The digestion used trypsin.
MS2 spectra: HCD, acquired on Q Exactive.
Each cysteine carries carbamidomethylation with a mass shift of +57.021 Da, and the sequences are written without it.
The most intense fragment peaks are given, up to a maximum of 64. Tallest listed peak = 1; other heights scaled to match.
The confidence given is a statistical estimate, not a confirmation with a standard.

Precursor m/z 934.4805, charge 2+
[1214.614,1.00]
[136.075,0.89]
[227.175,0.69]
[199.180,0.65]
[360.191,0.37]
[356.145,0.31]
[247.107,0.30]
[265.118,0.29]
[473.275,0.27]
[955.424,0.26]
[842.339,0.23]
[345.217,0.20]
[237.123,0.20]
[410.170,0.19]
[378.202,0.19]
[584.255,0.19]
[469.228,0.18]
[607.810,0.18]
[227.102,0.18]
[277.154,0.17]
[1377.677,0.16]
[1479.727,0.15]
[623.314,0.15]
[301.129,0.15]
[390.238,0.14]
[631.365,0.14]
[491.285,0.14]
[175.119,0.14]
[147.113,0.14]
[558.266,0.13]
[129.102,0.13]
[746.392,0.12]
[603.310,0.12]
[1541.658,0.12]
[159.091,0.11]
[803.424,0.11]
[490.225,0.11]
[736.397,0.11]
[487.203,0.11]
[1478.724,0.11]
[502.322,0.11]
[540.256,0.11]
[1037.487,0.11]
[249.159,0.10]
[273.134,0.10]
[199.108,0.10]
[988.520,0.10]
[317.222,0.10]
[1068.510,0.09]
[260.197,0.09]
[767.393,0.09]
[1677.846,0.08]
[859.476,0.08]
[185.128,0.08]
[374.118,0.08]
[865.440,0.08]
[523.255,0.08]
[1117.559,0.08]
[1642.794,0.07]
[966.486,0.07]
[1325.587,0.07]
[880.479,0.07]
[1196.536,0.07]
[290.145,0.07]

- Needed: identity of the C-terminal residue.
  Lysine, K.

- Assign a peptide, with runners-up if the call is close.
  1. LLYTYPEEIDEELIK | very high, 99%

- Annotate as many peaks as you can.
  147.113 = y1; 260.197 = y2; 502.322 = y4; 631.365 = y5; 746.392 = y6; 859.476 = y7; 988.520 = y8; 1117.559 = y9; 1214.614 = y10; 607.810 = y10^2; 1377.677 = y11; 1478.724 = y12; 227.175 = b2; 390.238 = b3; 491.285 = b4; 129.102 = y1-H2O; 473.275 = b4-H2O; 199.180 = a2; 199.108 = internal-PE-CO; 227.102 = internal-PE; 237.123 = internal-YT-CO; 247.107 = internal-YT-H2O; 249.159 = internal-LY-CO; 265.118 = internal-YT; 277.154 = internal-LY; 356.145 = internal-PEE; 360.191 = internal-LYT-H2O; 374.118 = internal-DEE; 378.202 = internal-LYT; 469.228 = internal-PEEI; 487.203 = internal-EEID; 584.255 = internal-PEEID; 136.075 = Imm-Y; 1479.727 = y12 isotope

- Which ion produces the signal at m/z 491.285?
  That peak, m/z 491.285, is b4: the first 4 residues (LLYT), charge 1+.

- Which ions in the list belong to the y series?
  y1, y2, y4, y5, y6, y7, y8, y9, y10, y11 and y12.

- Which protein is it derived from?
  Ribosomal protein uS12 methylthiotransferase RimO (rimO, A3DDZ7, Acetivibrio thermocellus), residues 239 to 253.